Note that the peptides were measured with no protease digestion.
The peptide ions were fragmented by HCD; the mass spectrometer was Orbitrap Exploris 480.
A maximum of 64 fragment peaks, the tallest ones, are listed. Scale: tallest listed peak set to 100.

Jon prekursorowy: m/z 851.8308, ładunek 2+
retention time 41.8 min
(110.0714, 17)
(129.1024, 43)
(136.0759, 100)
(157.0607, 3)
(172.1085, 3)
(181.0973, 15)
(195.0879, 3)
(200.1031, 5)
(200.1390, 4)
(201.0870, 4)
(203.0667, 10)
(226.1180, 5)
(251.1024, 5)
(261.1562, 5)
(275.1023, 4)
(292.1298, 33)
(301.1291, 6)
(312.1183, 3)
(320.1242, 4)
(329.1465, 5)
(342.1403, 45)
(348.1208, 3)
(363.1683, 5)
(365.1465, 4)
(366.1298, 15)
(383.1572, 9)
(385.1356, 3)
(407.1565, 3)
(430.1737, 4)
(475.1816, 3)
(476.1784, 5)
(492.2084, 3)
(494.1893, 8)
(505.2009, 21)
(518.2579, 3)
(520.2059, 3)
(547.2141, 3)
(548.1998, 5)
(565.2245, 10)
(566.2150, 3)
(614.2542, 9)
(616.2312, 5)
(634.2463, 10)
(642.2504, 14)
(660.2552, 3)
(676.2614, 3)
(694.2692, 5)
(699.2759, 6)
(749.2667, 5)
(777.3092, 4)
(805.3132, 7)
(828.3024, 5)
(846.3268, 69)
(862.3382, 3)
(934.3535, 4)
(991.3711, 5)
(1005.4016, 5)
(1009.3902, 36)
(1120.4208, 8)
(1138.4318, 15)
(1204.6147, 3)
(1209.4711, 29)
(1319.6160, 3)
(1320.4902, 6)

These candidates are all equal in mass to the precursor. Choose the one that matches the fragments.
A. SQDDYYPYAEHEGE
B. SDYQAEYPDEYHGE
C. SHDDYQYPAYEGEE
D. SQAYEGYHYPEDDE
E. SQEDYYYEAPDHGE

Selected: B, SDYQAEYPDEYHGE.

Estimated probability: 99%
Matched peaks:
110.0714,imm H
136.0759,imm Y
172.1085,int(QA-CO)
195.0879,int(HG)
200.1031,int(QA)
201.0870,int(AE)
203.0667,b2
292.1298,int(YQ)
301.1291,int(YH)
329.1465,int(QAE)
342.1403,y3
348.1208,b3-H2O
363.1683,int(YQA)
366.1298,b3
407.1565,int(DYQ)
430.1737,int(EYH)
476.1784,b4-H2O
492.2084,int(YQAE)
494.1893,b4
505.2009,y4
547.2141,b5-H2O
548.1998,b5-NH3
565.2245,b5
616.2312,y5-H2O
634.2463,y5
642.2504,int(PDEYH)
676.2614,b6-H2O
694.2692,b6
699.2759,int(PDEYHG)
749.2667,y6
846.3268,y7
991.3711,y8-H2O
1009.3902,y8
1120.4208,y9-H2O
1138.4318,y9
1209.4711,y10
1320.4902,y11-NH3